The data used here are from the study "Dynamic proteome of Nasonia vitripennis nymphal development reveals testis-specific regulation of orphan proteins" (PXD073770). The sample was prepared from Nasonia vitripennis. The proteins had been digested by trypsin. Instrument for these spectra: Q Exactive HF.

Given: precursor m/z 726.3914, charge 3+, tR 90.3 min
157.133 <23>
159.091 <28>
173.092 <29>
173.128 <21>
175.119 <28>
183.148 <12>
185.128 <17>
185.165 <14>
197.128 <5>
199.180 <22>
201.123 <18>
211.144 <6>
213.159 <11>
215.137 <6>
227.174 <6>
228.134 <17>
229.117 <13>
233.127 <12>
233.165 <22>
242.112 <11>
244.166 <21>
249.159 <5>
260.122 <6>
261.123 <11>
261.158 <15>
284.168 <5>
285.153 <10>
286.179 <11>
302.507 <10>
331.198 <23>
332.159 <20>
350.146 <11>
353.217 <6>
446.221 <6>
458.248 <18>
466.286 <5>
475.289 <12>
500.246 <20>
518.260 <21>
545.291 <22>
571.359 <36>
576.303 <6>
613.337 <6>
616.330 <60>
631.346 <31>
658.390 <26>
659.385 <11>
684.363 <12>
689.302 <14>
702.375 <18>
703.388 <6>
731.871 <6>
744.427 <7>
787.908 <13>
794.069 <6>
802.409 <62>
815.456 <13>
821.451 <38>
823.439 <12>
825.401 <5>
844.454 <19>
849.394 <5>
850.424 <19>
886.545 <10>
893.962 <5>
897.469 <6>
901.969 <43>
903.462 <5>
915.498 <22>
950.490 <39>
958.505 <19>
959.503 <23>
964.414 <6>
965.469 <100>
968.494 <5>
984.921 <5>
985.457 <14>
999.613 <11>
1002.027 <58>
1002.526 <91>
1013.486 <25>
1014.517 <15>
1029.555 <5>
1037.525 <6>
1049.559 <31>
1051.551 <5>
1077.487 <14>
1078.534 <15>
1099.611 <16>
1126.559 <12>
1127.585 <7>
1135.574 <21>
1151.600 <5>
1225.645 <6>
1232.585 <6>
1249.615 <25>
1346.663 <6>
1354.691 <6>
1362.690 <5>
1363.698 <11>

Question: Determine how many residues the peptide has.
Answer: The peptide has 20 residues.

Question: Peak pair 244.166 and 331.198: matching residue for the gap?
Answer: A gap of 87.032 fits serine (S), residue mass 87.032.

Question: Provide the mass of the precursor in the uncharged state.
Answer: By the relation M = (m/z − 1.00728) × 3, M is 2176.152 Da.

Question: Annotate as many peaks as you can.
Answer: y2 at 244.166, y3 at 331.198, y4 at 446.221, y5 at 545.291, y6 at 616.330, y7 at 802.409, y8 at 965.469, y10 at 1135.574, y11 at 1249.615, y12 at 1362.690, b2 at 185.128, b7 at 702.375, b8 at 815.456, b11 at 1099.611, y11-NH3 at 1232.585, b7-H2O at 684.363, a2 at 157.133, internal ING at 285.153, internal APY at 332.159, internal PYASV at 518.260, internal PYASVI at 631.346, imm W at 159.091

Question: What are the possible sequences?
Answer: IAPYASVIINGIYWAVDSPK [very strong, 99%]

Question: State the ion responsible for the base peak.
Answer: m/z 965.469 is due to y8, that is, the last 8 residues (YWAVDSPK), charge 1+.

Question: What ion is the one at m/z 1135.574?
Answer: m/z 1135.574 is assigned as y10, that is, the last 10 residues (GIYWAVDSPK), charge 1+.